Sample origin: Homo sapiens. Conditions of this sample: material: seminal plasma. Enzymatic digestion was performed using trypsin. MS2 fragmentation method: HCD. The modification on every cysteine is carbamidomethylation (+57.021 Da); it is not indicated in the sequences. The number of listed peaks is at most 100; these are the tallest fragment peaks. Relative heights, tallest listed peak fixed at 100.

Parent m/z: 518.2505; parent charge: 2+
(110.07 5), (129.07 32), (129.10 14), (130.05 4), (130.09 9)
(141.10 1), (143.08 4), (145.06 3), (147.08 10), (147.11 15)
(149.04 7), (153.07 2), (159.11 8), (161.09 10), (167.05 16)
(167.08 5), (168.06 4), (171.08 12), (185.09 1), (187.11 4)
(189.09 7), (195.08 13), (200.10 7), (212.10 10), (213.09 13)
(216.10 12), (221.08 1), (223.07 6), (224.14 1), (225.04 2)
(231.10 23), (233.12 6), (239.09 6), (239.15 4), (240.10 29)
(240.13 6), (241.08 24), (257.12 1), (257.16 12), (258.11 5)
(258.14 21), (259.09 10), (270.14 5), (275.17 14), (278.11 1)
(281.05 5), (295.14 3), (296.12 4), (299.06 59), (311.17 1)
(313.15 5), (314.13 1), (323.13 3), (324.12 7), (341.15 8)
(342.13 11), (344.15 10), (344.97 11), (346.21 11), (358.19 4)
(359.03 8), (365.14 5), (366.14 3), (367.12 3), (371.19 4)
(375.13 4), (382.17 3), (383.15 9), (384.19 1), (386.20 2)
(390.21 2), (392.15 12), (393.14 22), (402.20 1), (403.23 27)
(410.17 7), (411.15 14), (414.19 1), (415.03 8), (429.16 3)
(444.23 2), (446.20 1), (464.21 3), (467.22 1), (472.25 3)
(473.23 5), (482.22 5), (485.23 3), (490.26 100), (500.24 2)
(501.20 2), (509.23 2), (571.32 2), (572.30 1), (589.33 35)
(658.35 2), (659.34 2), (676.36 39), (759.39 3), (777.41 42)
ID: EQ[Deamidated]TSVSGAQK (98%)
Modifications: deamidation on Q2 | Calculated monoisotopic mass: 1034.4880 Da | Precursor mass error: -1.5 ppm | Backbone bonds with an ion: 8 of 9 | From protein: Semenogelin-1 (SEMG1, P04279) | Protein's organism: Homo sapiens | Precursor neutral mass: 1034.486 Da
Matched peaks: 490.26 y5+ | 777.41 y8+ | 676.36 y7+ | 589.33 y6+ | 129.07 internal GA | 403.23 y4+ | 241.08 b2-H2O+ | 231.10 a2+ | 258.14 y2-NH3+ | 147.11 y1+ | 129.10 y1-H2O+ | 275.17 y2+ | 216.10 internal SGA | 257.16 y2-H2O+ | 171.08 internal TS-H2O | 342.13 b3-H2O+ | 346.21 y3+ | 259.09 b2+ | 161.09 internal TS-CO | 344.15 internal SGAQ | 130.09 y1-NH3+ | 159.11 internal SV-CO | 189.09 internal TS | 200.10 internal AQ | 473.23 y5-NH3+ | 187.11 internal SV | 429.16 b4-H2O+ | 145.06 internal SG | 472.25 y5-H2O+ | 759.39 y8-H2O+ | 659.34 y7-NH3+ | 571.32 y6-H2O+ | 658.35 y7-H2O+ | 386.20 y4-NH3+ | 257.12 internal GAQ | 572.30 y6-NH3+